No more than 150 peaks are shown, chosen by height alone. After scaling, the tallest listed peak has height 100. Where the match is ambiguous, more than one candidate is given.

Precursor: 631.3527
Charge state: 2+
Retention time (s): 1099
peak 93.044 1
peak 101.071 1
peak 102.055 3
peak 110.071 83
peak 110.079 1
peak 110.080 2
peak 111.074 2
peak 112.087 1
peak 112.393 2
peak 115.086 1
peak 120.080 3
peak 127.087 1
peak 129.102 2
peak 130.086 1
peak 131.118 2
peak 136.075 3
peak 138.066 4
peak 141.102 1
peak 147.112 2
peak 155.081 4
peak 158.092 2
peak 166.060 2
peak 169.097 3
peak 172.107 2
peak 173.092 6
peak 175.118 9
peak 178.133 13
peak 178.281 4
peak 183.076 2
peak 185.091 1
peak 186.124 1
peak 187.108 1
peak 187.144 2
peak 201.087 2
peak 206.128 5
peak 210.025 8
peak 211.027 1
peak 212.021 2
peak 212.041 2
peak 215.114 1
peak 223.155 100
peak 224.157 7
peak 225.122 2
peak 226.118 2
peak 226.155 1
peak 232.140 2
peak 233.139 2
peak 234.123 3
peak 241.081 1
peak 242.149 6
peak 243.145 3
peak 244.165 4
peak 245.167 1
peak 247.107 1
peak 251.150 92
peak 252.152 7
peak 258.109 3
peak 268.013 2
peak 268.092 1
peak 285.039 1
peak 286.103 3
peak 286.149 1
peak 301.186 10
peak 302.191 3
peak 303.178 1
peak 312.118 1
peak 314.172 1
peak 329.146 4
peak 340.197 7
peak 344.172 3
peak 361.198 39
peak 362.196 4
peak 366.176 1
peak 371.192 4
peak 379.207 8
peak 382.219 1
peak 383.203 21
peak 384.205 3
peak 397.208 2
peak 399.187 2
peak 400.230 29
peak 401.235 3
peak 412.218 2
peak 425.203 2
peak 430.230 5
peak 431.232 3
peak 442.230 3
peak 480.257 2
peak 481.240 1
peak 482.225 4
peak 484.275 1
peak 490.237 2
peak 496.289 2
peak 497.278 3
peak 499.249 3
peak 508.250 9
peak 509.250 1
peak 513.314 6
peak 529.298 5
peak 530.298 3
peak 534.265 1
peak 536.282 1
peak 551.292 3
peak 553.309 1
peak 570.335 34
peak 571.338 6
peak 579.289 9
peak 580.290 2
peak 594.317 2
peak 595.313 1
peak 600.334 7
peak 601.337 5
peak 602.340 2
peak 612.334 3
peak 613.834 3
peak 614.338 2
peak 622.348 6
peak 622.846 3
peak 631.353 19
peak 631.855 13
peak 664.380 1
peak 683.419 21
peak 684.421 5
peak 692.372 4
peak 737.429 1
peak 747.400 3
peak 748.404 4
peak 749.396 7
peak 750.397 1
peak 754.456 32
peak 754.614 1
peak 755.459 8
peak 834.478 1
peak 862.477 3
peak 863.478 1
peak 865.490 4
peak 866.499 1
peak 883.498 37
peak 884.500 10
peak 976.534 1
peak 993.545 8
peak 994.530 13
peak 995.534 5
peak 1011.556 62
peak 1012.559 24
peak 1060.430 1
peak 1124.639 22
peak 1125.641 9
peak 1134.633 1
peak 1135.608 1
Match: HLQEALGLPAGR
Chance of being right: 99%
Chemical formula: C55H92N18O16 | Calculated mass: 1260.6939 Da | Precursor mass error: -2.4 ppm | Explained intensity: 81% | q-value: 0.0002 | Source protein: C-type lectin domain family 11 member A (CLEC11A, Q9Y240) | Location: 50-61
Fragment annotation: 101.071: imm(Q), 102.055: imm(E), 110.071: imm(H), 111.074: imm(H)+i, 112.087: imm(R-17), 141.102: internal-PA-28, 158.092: y1-17, 169.097: internal-PA, 173.092: internal-EA-28, 175.118: y1, 183.076: internal-EA-18, 201.087: internal-EA, 215.114: y2-17, 223.155: a2, 224.157: a2+i, 226.118: internal-PAG, 232.140: y2, 233.139: b2-18, 242.149: internal-LQ, 251.150: b2, 252.152: b2+i, 258.109: internal-QE, 286.149: y3-17, 303.178: y3, 314.172: internal-EAL, 329.146: internal-QEA, 361.198: b3-18, 371.192: internal-LQE, 379.207: b3, 382.219: y4-18, 383.203: y4-17, 384.205: y4-17+i, 400.230: y4, 401.235: y4+i, 442.230: internal-LQEA, 480.257: a4, 490.237: b4-18, 496.289: y5-17, 497.278: y10-18^2, 508.250: b4, 509.250: b4+i, 513.314: y5, 551.292: a5, 553.309: y6-17, 570.335: y6, 571.338: y6+i, 579.289: b5, 580.290: b5+i, 622.348: prec-18^2, 622.846: prec-18^2+i, 631.353: prec^2, 631.855: prec^2+i, 664.380: a6, 683.419: y7, 684.421: y7+i, 692.372: b6, 737.429: y8-17, 749.396: b7, 750.397: b7+i, 754.456: y8, 755.459: y8+i, 834.478: a8, 862.477: b8, 863.478: b8+i, 865.490: y9-18, 866.499: y9-18+i, 883.498: y9, 884.500: y9+i, 993.545: y10-18, 994.530: y10-17, 995.534: y10-17+i, 1011.556: y10, 1012.559: y10+i, 1124.639: y11, 1125.641: y11+i

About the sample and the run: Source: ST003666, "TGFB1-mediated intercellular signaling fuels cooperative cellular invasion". The sample analysed here came from Homo sapiens. Sample conditions: material: conditioned medium; strain: follower subpopulation. Proteins were proteolysed with trypsin. Acquisition details: instrument Thermo Orbitrap Fusion Lumos Tribrid, fragmentation HCD.